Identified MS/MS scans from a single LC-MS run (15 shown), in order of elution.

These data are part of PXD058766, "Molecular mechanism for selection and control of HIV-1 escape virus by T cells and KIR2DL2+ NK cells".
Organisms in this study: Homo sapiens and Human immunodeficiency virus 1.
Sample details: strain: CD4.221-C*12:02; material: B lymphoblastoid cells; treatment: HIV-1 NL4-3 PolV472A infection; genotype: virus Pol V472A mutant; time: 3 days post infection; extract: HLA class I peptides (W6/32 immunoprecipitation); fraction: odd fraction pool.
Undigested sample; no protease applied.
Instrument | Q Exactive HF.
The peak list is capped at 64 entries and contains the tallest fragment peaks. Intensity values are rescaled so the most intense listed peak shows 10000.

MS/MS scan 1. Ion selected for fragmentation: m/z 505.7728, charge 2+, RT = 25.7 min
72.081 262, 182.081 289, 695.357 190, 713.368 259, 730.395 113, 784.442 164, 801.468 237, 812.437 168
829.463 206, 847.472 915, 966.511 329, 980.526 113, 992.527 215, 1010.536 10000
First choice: SARRGTTVY 90%
Formula: C42H71N15O14 | Calculated monoisotopic mass: 1009.5305 Da | Error: +0.5 ppm
Marked peaks: 182.081 (y1), 730.395 (b7), 829.463 (b8), 713.368 (b7-NH3), 812.437 (b8-NH3), 801.468 (a8), 1010.536 (prec), 72.081 (imm. V)

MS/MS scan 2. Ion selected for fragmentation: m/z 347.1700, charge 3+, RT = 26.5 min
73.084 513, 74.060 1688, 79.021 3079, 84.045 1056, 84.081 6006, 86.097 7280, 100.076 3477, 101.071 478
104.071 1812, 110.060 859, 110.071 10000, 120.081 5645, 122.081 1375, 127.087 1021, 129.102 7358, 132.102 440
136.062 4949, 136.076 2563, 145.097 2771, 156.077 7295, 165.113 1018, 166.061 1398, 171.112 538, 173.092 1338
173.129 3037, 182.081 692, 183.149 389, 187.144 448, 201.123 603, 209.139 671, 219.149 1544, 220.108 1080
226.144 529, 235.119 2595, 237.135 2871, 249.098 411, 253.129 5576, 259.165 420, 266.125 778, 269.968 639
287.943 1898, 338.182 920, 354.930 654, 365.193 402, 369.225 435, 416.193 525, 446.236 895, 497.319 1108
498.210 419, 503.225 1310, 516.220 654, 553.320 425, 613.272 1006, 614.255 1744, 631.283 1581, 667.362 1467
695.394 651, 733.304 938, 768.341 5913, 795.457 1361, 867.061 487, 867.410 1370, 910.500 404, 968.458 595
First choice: ATVHQSYPH 99%
Formula: C46H66N14O14 | Calculated monoisotopic mass: 1038.4883 Da | Error: -0.1 ppm
Marked peaks: 156.077 (y1), 253.129 (y2), 416.193 (y3), 503.225 (y4), 631.283 (y5), 768.341 (y6), 867.410 (y7), 968.458 (y8), 173.092 (b2), 235.119 (y2-H2O), 613.272 (y5-H2O), 614.255 (y5-NH3), 145.097 (a2), 338.182 (int(TVH)), 365.193 (int(VHQ)), 516.220 (int(HQSY)), 74.060 (imm. T), 84.045 (imm. Q-NH3), 101.071 (imm. Q), 110.071 (imm. H), 136.076 (imm. Y)

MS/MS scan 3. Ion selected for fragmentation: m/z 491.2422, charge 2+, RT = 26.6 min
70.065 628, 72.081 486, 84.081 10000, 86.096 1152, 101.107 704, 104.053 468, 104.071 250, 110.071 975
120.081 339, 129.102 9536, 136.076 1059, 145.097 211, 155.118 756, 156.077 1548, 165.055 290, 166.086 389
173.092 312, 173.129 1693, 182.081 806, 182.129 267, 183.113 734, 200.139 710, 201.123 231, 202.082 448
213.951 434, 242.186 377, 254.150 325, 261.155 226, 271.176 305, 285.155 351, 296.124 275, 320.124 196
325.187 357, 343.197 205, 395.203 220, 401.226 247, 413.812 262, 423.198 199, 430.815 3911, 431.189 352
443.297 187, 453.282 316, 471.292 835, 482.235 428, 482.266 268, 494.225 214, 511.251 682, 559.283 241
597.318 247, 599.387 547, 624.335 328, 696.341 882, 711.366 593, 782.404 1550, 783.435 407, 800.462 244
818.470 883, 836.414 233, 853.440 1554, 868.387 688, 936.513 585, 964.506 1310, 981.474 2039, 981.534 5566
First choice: IGDHKSTSH 90%
Formula: C40H64N14O15 | Calculated monoisotopic mass: 980.4676 Da | Error: +2.3 ppm
Marked peaks: 156.077 (y1), 431.189 (y4), 559.283 (y5), 696.341 (y6), 868.387 (y8), 423.198 (b4), 395.203 (a4), 482.235 (prec-H2O++), 981.474 (prec), 84.081 (imm. K-NH3), 86.096 (imm. L/I), 101.107 (imm. K), 110.071 (imm. H)
Probable second peptide in the scan: KAASLKSNY/2 at m/z 491.27, with 182.081 (y1), 200.139 (b2), 271.176 (b3), 296.124 (y2), 471.292 (b5), 511.251 (y4), 599.387 (b6), 624.335 (y5), 711.366 (y6), 782.404 (y7), 800.462 (b8), 853.440 (y8)

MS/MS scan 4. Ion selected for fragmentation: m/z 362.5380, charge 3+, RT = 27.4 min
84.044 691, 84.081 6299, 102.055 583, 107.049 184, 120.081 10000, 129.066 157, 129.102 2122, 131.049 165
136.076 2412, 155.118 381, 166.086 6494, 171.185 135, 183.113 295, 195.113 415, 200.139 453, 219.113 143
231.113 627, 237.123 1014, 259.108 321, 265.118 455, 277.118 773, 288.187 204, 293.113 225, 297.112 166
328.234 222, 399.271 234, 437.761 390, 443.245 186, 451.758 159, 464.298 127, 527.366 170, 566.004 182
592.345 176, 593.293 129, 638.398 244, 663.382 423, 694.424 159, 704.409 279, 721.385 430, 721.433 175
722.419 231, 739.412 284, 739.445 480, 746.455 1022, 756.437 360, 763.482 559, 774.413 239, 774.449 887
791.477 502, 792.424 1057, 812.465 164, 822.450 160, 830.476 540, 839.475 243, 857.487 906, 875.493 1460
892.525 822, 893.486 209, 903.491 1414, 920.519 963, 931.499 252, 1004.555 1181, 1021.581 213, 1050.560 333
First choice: KAKAKTYEF 99%
Formula: C51H80N12O14 | Calculated monoisotopic mass: 1084.5917 Da | Error: +0.4 ppm
Marked peaks: 166.086 (y1), 200.139 (b2), 328.234 (b3), 399.271 (b4), 527.366 (b5), 791.477 (b7), 920.519 (b8), 277.118 (y2-H2O), 183.113 (b2-NH3), 774.449 (b7-NH3), 903.491 (b8-NH3), 451.758 (b8-H2O++), 763.482 (a7), 892.525 (a8), 237.123 (int(TY-CO)), 265.118 (int(TY)), 293.113 (int(YE)), 84.044 (imm. E-H2O), 84.081 (imm. K-NH3), 102.055 (imm. E), 120.081 (imm. F), 136.076 (imm. Y)

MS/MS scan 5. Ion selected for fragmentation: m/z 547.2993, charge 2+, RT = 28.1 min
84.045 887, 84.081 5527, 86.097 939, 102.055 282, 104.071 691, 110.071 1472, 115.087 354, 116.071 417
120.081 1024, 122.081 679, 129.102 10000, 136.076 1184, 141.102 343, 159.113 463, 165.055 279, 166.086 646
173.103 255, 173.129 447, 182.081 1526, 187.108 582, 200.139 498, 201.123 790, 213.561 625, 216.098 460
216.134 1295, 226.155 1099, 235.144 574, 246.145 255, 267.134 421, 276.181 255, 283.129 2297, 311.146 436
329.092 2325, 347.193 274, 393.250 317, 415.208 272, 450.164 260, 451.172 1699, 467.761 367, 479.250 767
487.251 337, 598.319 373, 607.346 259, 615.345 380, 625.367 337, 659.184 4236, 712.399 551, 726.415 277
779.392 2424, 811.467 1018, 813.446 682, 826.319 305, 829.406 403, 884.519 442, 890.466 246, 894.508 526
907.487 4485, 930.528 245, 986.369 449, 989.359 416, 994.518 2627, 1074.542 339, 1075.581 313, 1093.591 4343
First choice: VSKGDKPVTY 99%
Formula: C49H80N12O16 | Calculated monoisotopic mass: 1092.5815 Da | Error: +2.3 ppm
Marked peaks: 182.081 (y1), 283.129 (y2), 479.250 (y4), 607.346 (y5), 779.392 (y7), 907.487 (y8), 994.518 (y9), 187.108 (b2), 487.251 (b5), 615.345 (b6), 712.399 (b7), 811.467 (b8), 890.466 (y8-NH3), 598.319 (b6-NH3), 894.508 (b9-H2O), 159.113 (a2), 1093.591 (prec), 84.081 (imm. K-NH3), 136.076 (imm. Y)

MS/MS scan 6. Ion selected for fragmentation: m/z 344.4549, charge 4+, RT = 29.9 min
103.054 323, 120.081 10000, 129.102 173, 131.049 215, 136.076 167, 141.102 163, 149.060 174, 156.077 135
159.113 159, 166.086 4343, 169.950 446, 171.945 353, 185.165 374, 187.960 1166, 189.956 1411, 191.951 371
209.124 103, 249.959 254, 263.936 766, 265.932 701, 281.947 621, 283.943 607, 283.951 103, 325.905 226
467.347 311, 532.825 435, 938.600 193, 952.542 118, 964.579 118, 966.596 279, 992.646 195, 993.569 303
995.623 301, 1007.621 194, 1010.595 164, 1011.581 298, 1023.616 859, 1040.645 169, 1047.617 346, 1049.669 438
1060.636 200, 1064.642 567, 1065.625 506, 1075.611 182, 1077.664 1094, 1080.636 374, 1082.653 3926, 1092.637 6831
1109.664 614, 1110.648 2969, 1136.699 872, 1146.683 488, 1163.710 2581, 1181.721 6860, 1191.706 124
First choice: VIRGQRKGAGSVF 90%
Formula: C60H103N21O16 | Calculated monoisotopic mass: 1373.7892 Da | Error: +1.0 ppm
Marked peaks: 166.086 (y1), 966.596 (b9), 1023.616 (b10), 1110.648 (b11), 1092.637 (b11-H2O), 1191.706 (b12-H2O), 185.165 (a2), 938.600 (a9), 995.623 (a10), 1082.653 (a11), 120.081 (imm. F)

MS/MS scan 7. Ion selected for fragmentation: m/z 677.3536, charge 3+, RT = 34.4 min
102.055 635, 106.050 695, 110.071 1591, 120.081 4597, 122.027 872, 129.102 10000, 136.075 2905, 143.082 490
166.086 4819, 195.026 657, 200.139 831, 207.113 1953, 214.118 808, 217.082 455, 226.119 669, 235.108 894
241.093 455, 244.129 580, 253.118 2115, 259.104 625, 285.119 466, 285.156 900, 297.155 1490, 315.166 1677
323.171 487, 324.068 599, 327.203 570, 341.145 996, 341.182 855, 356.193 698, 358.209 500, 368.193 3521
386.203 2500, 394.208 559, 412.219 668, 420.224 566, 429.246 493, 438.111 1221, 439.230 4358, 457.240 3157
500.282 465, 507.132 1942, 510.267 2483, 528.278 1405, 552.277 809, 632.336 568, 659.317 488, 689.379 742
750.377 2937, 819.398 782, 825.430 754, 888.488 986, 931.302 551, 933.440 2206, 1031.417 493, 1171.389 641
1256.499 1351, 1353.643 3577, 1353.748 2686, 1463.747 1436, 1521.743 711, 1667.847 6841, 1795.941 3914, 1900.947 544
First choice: YAKGFGGQYGIQKDRVDK 90%
Formula: C91H140N26O27 | Calculated monoisotopic mass: 2029.0381 Da | Error: +0.4 ppm
Marked peaks: 632.336 (y5), 888.488 (y7), 1463.747 (y13), 1667.847 (y15), 1795.941 (y16), 235.108 (b2), 420.224 (b4), 129.102 (y1-H2O), 244.129 (y2-H2O), 500.282 (y4-NH3), 207.113 (a2), 120.081 (imm. F), 136.075 (imm. Y)

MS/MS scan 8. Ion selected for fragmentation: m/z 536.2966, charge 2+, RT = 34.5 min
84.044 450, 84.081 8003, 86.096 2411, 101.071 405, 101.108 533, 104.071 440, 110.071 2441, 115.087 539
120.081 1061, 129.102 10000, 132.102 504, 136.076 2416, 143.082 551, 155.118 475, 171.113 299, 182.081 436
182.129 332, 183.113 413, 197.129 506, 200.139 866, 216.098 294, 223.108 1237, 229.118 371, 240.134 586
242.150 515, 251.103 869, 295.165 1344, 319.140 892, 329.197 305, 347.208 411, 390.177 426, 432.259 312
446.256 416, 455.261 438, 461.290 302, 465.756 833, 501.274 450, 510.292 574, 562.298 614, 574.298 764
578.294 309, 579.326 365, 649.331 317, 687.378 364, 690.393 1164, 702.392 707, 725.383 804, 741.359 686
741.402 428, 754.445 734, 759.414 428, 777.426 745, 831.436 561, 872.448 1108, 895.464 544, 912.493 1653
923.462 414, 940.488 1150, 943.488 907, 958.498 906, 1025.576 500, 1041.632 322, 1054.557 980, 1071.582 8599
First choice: KAFSQKSYL 99%
Formula: C50H78N12O14 | Calculated monoisotopic mass: 1070.5760 Da | Error: +2.4 ppm
Marked peaks: 132.102 (y1), 295.165 (y2), 510.292 (y4), 725.383 (y6), 872.448 (y7), 943.488 (y8), 200.139 (b2), 347.208 (b3), 562.298 (b5), 690.393 (b6), 777.426 (b7), 940.488 (b8), 182.129 (b2-H2O), 183.113 (b2-NH3), 329.197 (b3-H2O), 759.414 (b7-H2O), 923.462 (b8-NH3), 101.108 (a1), 912.493 (a8), 1071.582 (prec), 84.044 (imm. Q-NH3), 84.081 (imm. K-NH3), 86.096 (imm. L/I), 101.071 (imm. Q), 120.081 (imm. F), 136.076 (imm. Y)

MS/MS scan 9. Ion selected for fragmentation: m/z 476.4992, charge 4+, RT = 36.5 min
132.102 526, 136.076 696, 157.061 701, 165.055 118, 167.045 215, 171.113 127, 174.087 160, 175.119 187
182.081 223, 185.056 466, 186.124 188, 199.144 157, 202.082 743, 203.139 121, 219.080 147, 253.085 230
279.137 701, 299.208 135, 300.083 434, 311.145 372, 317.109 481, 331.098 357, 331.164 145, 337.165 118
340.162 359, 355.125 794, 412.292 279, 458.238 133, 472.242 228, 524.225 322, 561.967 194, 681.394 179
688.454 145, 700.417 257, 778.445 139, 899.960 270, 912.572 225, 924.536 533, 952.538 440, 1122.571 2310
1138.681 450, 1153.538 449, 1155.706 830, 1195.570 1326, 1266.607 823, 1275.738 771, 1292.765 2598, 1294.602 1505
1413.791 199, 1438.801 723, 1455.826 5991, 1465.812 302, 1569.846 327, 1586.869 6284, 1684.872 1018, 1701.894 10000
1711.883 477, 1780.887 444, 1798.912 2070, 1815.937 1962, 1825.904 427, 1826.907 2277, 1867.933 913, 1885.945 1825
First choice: SNDMYHSRALQVVRAR 99%
Formula: C79H131N29O24S | Calculated monoisotopic mass: 1901.9642 Da | Error: +1.8 ppm
Marked peaks: 175.119 (y1), 912.572 (y8), 1155.706 (y10), 1292.765 (y11), 1455.826 (y12), 1586.869 (y13), 1701.894 (y14), 1815.937 (y15), 202.082 (b2), 317.109 (b3), 1138.681 (y10-NH3), 1275.738 (y11-NH3), 1438.801 (y12-NH3), 1569.846 (y13-NH3), 1684.872 (y14-NH3), 1798.912 (y15-NH3), 899.960 (y15-NH3++), 185.056 (b2-NH3), 300.083 (b3-NH3), 174.087 (a2), 472.242 (prec-NH3++++), 199.144 (int(VV)), 136.076 (imm. Y)

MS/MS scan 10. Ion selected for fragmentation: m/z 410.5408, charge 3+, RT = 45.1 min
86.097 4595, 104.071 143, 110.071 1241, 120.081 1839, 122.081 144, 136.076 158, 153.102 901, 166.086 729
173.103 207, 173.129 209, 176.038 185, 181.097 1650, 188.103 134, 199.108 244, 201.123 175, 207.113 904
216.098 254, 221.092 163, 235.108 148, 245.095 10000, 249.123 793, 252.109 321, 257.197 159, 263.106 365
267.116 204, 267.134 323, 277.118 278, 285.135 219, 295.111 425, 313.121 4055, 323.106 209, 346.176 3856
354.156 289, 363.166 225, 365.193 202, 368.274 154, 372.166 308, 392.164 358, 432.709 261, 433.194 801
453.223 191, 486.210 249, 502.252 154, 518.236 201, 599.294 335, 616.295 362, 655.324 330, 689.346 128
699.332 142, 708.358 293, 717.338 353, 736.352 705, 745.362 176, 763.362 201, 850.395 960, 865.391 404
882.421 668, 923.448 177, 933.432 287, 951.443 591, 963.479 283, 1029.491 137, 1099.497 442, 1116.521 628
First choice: ISFHNIHNTF 99%
Formula: C57H80N16O15 | Calculated monoisotopic mass: 1228.5989 Da | Error: +1.4 ppm
Marked peaks: 166.086 (y1), 267.134 (y2), 518.236 (y4), 745.362 (y6), 882.421 (y7), 1029.491 (y8), 1116.521 (y9), 201.123 (b2), 599.294 (b5), 963.479 (b8), 249.123 (y2-H2O), 363.166 (y3-H2O), 865.391 (y7-NH3), 432.709 (y7-H2O++), 1099.497 (y9-NH3), 173.129 (a2), 354.156 (int(SFH-H2O)), 365.193 (int(HNI)), 372.166 (int(SFH)), 486.210 (int(SFHN)), 502.252 (int(HNIH)), 86.097 (imm. L/I), 110.071 (imm. H), 120.081 (imm. F)

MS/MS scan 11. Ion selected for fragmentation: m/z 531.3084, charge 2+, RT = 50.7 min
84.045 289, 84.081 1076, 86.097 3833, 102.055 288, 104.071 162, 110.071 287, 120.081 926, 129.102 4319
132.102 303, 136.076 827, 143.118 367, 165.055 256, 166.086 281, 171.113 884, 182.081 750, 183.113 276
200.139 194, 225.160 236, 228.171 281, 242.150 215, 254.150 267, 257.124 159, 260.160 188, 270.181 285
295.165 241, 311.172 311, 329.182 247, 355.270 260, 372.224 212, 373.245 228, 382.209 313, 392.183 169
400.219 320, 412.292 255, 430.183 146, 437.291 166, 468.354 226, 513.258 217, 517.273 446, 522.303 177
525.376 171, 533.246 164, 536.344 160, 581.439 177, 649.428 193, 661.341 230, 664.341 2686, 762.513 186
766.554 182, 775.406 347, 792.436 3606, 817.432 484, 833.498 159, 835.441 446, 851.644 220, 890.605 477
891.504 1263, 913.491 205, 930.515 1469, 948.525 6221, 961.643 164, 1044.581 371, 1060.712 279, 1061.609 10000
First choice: IGVKFRNDL 99%
Formula: C48H80N14O13 | Calculated monoisotopic mass: 1060.6029 Da | Error: -0.6 ppm
Marked peaks: 132.102 (y1), 517.273 (y4), 664.341 (y5), 792.436 (y6), 891.504 (y7), 948.525 (y8), 171.113 (b2), 270.181 (b3), 930.515 (b8), 775.406 (y6-NH3), 913.491 (b8-NH3), 143.118 (a2), 522.303 (prec-H2O++), 1061.609 (prec), 228.171 (int(VK)), 533.246 (int(FRND)), 84.081 (imm. K-NH3), 86.097 (imm. L/I), 120.081 (imm. F)
Probable second peptide in the scan: VAKLIKILY/2 at m/z 530.86, with 182.081 (y1), 295.165 (y2), 412.292 (b4), 525.376 (b5), 536.344 (y4), 649.428 (y5), 762.513 (y6), 766.554 (b7), 890.605 (y7), 961.643 (y8)

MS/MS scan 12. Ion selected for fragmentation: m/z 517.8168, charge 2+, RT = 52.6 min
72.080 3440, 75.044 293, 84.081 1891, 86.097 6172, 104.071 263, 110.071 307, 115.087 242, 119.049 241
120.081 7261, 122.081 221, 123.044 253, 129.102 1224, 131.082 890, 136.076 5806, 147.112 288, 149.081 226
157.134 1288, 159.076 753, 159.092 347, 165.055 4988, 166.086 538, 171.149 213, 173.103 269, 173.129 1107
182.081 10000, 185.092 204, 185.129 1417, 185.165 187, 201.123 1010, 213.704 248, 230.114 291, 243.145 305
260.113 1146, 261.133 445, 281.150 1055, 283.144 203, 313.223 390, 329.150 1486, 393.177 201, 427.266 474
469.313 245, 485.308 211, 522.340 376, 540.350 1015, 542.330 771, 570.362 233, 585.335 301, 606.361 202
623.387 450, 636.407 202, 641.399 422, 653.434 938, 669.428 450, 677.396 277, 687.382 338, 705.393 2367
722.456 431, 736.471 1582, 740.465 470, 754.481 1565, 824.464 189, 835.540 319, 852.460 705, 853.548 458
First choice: LANKLITVY 95%
Formula: C49H83N11O13 | Calculated monoisotopic mass: 1033.6172 Da | Error: +1.8 ppm
Marked peaks: 182.081 (y1), 281.150 (y2), 185.129 (b2), 427.266 (b4), 540.350 (b5), 653.434 (b6), 754.481 (b7), 853.548 (b8), 522.340 (b5-H2O), 636.407 (b6-NH3), 835.540 (b8-H2O), 157.134 (a2), 173.129 (int(TV-CO)), 201.123 (int(TV)), 243.145 (int(NK)), 469.313 (int(NKLI)), 72.080 (imm. V), 84.081 (imm. K-NH3), 86.097 (imm. L/I), 136.076 (imm. Y)

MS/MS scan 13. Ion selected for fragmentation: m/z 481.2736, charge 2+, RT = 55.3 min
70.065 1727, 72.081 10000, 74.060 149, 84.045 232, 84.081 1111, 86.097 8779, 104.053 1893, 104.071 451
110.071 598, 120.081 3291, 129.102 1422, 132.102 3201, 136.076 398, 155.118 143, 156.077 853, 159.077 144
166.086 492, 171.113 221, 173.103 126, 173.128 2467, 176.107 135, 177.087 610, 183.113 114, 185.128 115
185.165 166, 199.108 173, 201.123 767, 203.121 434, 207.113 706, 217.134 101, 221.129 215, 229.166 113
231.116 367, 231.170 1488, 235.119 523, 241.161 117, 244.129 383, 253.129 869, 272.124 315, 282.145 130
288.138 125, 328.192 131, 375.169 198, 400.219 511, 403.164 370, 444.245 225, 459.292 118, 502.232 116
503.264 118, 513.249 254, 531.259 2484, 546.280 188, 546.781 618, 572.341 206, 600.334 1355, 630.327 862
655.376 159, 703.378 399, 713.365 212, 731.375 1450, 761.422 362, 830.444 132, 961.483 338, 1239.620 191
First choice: SIKDGVMVL 98%
Formula: C42H76N10O13S | Calculated monoisotopic mass: 960.5314 Da | Error: +1.3 ppm
Marked peaks: 132.102 (y1), 231.170 (y2), 761.422 (y7), 201.123 (b2), 444.245 (b4), 600.334 (b6), 731.375 (b7), 830.444 (b8), 183.113 (b2-H2O), 713.365 (b7-H2O), 173.128 (a2), 572.341 (a6), 703.378 (a7), 203.121 (int(VM-CO)), 231.116 (int(VM)), 244.129 (int(KD)), 272.124 (int(DGV)), 288.138 (int(GVM)), 400.219 (int(KDGV)), 403.164 (int(DGVM)), 72.081 (imm. V), 84.081 (imm. K-NH3), 86.097 (imm. L/I), 104.053 (imm. M)

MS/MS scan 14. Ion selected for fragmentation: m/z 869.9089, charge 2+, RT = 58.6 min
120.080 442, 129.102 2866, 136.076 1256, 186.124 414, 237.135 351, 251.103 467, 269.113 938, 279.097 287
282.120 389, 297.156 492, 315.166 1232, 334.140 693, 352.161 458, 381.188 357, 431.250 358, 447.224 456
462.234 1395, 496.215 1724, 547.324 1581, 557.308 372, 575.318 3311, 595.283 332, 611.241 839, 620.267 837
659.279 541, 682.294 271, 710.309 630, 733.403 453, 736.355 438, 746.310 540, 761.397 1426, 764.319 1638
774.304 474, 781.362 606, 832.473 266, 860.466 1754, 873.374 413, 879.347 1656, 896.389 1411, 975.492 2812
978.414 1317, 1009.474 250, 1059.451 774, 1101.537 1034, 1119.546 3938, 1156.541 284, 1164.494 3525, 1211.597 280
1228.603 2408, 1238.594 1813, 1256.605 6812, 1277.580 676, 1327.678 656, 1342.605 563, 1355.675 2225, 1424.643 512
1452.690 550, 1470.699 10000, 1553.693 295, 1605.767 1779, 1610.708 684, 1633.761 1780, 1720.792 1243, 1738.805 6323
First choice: KGEFIWVDGSHVDYS 99%
Formula: C80H111N19O25 | Calculated monoisotopic mass: 1737.7999 Da | Error: +2.0 ppm
Marked peaks: 269.113 (y2), 620.267 (y5), 764.319 (y7), 879.347 (y8), 978.414 (y9), 1164.494 (y10), 1277.580 (y11), 1424.643 (y12), 1553.693 (y13), 1610.708 (y14), 186.124 (b2), 315.166 (b3), 462.234 (b4), 575.318 (b5), 761.397 (b6), 860.466 (b7), 975.492 (b8), 1119.546 (b10), 1256.605 (b11), 1355.675 (b12), 1470.699 (b13), 1633.761 (b14), 251.103 (y2-H2O), 746.310 (y7-H2O), 297.156 (b3-H2O), 557.308 (b5-H2O), 1101.537 (b10-H2O), 1238.594 (b11-H2O), 1452.690 (b13-H2O), 547.324 (a5), 733.403 (a6), 832.473 (a7), 1228.603 (a11), 1327.678 (a12), 1605.767 (a14), 1738.805 (prec), 237.135 (int(HV)), 279.097 (int(DY)), 282.120 (int(GSH)), 334.140 (int(GEF)), 352.161 (int(HVD)), 381.188 (int(GSHV)), 447.224 (int(GEFI)), 120.080 (imm. F), 136.076 (imm. Y)

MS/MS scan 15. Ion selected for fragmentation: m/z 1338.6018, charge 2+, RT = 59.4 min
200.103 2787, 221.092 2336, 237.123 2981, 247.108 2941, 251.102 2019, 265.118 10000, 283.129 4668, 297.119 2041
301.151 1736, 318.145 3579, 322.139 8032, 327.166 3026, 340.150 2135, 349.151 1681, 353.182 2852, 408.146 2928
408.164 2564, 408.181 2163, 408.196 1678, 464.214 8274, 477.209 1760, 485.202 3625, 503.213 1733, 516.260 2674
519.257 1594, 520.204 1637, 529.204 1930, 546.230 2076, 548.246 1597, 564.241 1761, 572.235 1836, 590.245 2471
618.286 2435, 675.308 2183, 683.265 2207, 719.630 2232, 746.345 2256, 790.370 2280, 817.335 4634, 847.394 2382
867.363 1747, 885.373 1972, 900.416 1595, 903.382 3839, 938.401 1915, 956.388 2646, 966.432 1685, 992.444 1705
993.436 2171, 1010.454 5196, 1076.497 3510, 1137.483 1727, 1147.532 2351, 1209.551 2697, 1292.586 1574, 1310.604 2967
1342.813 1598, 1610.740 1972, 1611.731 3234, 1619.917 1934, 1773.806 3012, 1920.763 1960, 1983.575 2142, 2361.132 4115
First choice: YTAQPTQGYAQTTQAYGQQSYGTY 99%
Formula: C118H166N30O42 | Calculated monoisotopic mass: 2675.1776 Da | Error: +4.3 ppm
Marked peaks: 283.129 (y2), 340.150 (y3), 503.213 (y4), 590.245 (y5), 903.382 (y8), 1137.483 (y10), 265.118 (b2), 464.214 (b4), 790.370 (b7), 847.394 (b8), 1010.454 (b9), 1209.551 (b11), 1310.604 (b12), 1610.740 (b15), 1773.806 (b16), 322.139 (y3-H2O), 485.202 (y4-H2O), 572.235 (y5-H2O), 885.373 (y8-H2O), 247.108 (b2-H2O), 318.145 (b3-H2O), 992.444 (b9-H2O), 993.436 (b9-NH3), 1292.586 (b12-H2O), 237.123 (a2), 200.103 (int(AQ)), 221.092 (int(GY)), 251.102 (int(SY)), 301.151 (int(TAQ)), 327.166 (int(QPT)), 349.151 (int(QGY)), 477.209 (int(YGQQ)), 618.286 (int(PTQGYA)), 1611.731 (b15 isotope)